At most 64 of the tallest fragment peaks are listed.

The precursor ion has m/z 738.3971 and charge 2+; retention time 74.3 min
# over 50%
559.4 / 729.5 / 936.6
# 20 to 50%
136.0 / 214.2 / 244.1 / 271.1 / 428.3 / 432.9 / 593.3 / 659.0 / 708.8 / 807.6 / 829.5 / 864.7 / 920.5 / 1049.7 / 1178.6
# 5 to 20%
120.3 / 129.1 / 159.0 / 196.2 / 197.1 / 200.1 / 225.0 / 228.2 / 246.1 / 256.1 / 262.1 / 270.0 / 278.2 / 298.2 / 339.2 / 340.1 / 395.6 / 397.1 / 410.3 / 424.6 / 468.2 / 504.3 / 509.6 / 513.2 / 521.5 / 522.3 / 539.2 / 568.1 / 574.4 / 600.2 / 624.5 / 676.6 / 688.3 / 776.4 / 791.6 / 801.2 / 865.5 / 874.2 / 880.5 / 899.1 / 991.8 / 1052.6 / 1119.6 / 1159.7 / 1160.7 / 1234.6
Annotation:
mz,ion
136.0,immonium Y
214.2,a2+
225.0,b2-NH3+
228.2,y2-H2O+
246.1,y2+
339.2,b3-H2O+
468.2,b4-NH3+
504.3,y4-H2O+
522.3,y4+
539.2,b5-NH3+
593.3,y5+
729.5,p-H2O++
807.6,y7+
920.5,y8+
936.6,b9-H2O+
991.8,y9+
1119.6,y10+
1234.6,y11+
Proposed sequence: QIDQALVDAYLAR
Posterior probability: 0.99
Modifications: none | Elemental formula: C65H106N18O21 | Precursor mass error: +1.1 ppm | Intensity explained: 38% | Cleavages seen: 8 of 12 | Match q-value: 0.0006 | Order not fixed by the main ion series: Q1-I2, V7-D8, Y10-L11, A12-R13

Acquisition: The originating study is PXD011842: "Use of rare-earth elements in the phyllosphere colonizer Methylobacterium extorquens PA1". The sample derives from Methylorubrum extorquens PA1. Sample details: strain: PA1; material: bacterial cells. Enzyme: trypsin. Measured on Orbitrap Fusion (HCD). Fragment m/z values are accurate only to about 0.5.